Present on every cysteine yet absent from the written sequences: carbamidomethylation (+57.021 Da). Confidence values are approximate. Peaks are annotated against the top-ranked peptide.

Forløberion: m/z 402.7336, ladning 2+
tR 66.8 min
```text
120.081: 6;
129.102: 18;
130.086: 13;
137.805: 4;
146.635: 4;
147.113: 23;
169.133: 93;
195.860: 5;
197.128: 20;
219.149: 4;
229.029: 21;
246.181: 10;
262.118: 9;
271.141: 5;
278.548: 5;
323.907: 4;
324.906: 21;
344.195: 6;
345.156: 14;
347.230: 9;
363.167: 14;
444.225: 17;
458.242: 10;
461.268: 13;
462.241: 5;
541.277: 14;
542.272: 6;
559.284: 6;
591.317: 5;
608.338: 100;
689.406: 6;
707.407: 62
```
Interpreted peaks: 120.081 imm F | 129.102 y1-18 | 130.086 y1-17 | 147.113 y1 | 169.133 a2 | 197.128 b2 | 246.181 y2 | 262.118 int. FN | 344.195 b3 | 345.156 int. FNT-18 | 347.230 y3 | 363.167 int. FNT | 458.242 b4 | 461.268 y4 | 541.277 b5-18 | 559.284 b5 | 591.317 y5-17 | 608.338 y5 | 707.407 y6
Assignment: PVFNTVK, 99%
Mods: none
Chemical formula: C38H61N9O10
Monoisotopic mass: 803.4541 Da
Mass error: -1.9 ppm
Share of listed intensity explained: 81%
Backbone bonds with an ion: 6 of 6
Protein's organism: Homo sapiens
Cleavage: one end was not made by the enzyme

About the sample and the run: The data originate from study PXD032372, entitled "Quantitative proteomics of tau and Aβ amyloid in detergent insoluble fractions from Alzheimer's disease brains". The sample material stems from Homo sapiens. Sample details: material: frontal cortex; clinical group: Alzheimer's disease. The digestion used trypsin. Setup: Orbitrap Eclipse, HCD.